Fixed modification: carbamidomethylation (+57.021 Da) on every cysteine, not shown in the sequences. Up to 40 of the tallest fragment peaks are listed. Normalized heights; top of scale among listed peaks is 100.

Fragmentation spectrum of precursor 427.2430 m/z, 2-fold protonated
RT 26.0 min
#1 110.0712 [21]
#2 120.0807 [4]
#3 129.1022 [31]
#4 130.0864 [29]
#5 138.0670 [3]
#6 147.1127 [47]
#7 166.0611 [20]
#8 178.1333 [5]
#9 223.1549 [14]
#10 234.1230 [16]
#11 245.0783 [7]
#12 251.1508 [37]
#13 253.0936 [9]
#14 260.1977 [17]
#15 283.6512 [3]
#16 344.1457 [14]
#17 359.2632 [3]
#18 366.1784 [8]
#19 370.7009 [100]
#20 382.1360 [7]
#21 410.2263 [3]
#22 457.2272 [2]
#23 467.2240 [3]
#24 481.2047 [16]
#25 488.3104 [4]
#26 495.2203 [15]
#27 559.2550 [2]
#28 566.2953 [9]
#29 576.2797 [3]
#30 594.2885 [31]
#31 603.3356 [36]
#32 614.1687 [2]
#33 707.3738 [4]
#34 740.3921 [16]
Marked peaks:
| m/z | ion |
|---|---|
| 147.11 | y1 +K |
| 260.20 | y2 +L |
| 359.26 | y3 +V |
| 488.31 | y4 +E |
| 603.34 | y5 +D |
| 740.39 | y6 +H |
| 370.70 | y6 2+ |
| 251.15 | b2 +LH |
| 366.18 | b3 +D |
| 495.22 | b4 +E |
| 594.29 | b5 +V |
| 707.37 | b6 +L |
| 129.10 | y1-H2O |
| 130.09 | y1-NH3 |
| 576.28 | b5-H2O |
| 223.15 | a2 |
| 467.22 | a4 |
| 566.30 | a5 |
| 245.08 | int DE |
| 253.09 | int HD |
| 344.15 | int DEV |
| 382.14 | int HDE |
| 457.23 | int DEVL |
| 481.20 | int HDEV |
| 110.07 | imm. H |
Top hit: LHDEVLK, probability 99%
PTMs: none
Chemical formula: C38H64N10O12
Monoisotopic mass: 852.4705 Da
Precursor error: +1.1 ppm
Intensity explained: 89%
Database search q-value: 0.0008
Neutral mass: 852.471 Da
Residues the ladder does not order: none

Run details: Species listed for the study: Ramazzottius varieornatus and Hypsibius exemplaris. Storage cells from 100 starved adults per replicate isolated in HBSS, filtered (35 µm), processed with iST kit (lysis, trypsin digestion); nanoLC C18 120 min gradient, Orbitrap Exploris 480 with FAIMS (CV -45/-60), DDA HCD. Conditions of this sample: material: storage cells; treatment: starved 48 h. Peptides were generated by digestion with trypsin. Spectra were recorded on Orbitrap Exploris 480 using HCD fragmentation.